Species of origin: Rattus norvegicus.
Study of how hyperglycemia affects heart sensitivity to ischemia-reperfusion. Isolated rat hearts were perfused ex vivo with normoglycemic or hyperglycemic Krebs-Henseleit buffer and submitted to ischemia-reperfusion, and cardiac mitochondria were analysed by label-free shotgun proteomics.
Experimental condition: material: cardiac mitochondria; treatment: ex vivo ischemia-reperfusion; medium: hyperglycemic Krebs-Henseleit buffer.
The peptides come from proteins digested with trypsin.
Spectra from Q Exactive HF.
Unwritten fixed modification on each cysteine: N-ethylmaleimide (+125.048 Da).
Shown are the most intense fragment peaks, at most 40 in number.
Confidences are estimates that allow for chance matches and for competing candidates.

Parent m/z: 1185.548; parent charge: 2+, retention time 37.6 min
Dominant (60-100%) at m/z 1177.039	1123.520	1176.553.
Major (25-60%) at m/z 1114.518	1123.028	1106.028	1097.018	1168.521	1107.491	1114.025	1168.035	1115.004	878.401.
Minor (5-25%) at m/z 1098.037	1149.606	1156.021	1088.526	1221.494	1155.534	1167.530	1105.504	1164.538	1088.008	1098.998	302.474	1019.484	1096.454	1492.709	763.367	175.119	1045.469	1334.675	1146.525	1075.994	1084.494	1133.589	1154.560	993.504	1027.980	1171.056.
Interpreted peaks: y1 (175.119), y8 (993.504), y9 (1149.606), y11 (1492.709), b6 (763.367), b7 (878.401), b9 (1221.494), prec-H2O++ (1176.553), prec-NH3++ (1177.039)
Proposed sequence: YNISREDCDRYALQSQQR
Estimated confidence: highly likely
Runners-up: -
PTMs: only the fixed ones
Elemental formula: C98H152N32O35S
Explained intensity: 29%
Bond coverage: 5 of 17
From protein: 3-ketoacyl-CoA thiolase, mitochondrial (Acaa2, P13437)
Species: Rattus norvegicus
Precursor neutral mass: 2369.081 Da
Residues whose order the peaks leave open: Y1-E6, C8-D9, Y11-Q17